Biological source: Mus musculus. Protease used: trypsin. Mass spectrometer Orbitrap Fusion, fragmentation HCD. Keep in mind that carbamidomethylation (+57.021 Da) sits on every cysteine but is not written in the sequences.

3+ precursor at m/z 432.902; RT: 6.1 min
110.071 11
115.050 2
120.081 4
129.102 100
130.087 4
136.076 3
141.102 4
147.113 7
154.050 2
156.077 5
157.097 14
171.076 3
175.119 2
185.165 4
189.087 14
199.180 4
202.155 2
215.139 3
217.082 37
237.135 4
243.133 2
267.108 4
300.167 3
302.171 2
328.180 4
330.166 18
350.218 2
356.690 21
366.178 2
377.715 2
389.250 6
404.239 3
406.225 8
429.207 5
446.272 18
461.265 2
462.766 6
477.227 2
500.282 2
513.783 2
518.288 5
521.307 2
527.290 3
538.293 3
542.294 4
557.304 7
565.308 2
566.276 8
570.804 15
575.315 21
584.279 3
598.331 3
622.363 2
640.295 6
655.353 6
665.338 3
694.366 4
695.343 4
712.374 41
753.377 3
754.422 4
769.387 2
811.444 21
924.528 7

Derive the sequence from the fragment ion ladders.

The precursor sits at m/z 432.902 with charge 3+, so the neutral mass is 1295.684 Da.

y ladder, starting at 19.018 for water plus a proton, read from the C-terminus:
y1 147.113: +128.095 = K
y ion 389.250: +242.137 = a gap, perhaps E + L/I, or K + N
y ion 446.272: +57.022 = G
y ion 575.315: +129.043 = E
y ion 712.374: +137.059 = H
y ion 811.444: +99.070 = V
y ion 924.528: +113.084 = L/I
Intact peptide (MH+) less the final y ion: 372.16 = tentatively W + W

Partial sequence: <gap 372.16>LVHEG<gap 242.137>K. Any L could be I.

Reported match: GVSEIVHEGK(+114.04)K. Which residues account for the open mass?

372.16 = GVSE (calculated 372.164)
242.137 = K(+114.04) (calculated 242.138)
The whole peptide comes to 1295.683 Da, against 1295.684 measured.

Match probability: 99%
Peak labels:
  129.102 a2
  712.374 y5
  217.082 int. SE
  575.315 y4
  356.690 y5(2+)
  811.444 y6
  446.272 y3
  330.166 int. SEI
  570.804 y9(2+)
  189.087 int. SE-CO
  157.097 b2
  110.071 Imm-H
  406.225 y6(2+)
  557.304 y4-H2O
  147.113 y1
  924.528 y7
  462.766 y7(2+)
  389.250 y2
  429.207 int. EGK(+114.04)
  518.288 y8-H2O(2+)
  695.343 y5-NH3
  267.108 int. HE
  694.366 y5-H2O
  130.087 y1-NH3
  237.135 int. VH
  300.167 int. GK(+114.04)
  527.290 y8(2+)
  215.139 int. EI-CO
  350.218 int. IVH
  366.178 int. VHE
  243.133 int. EI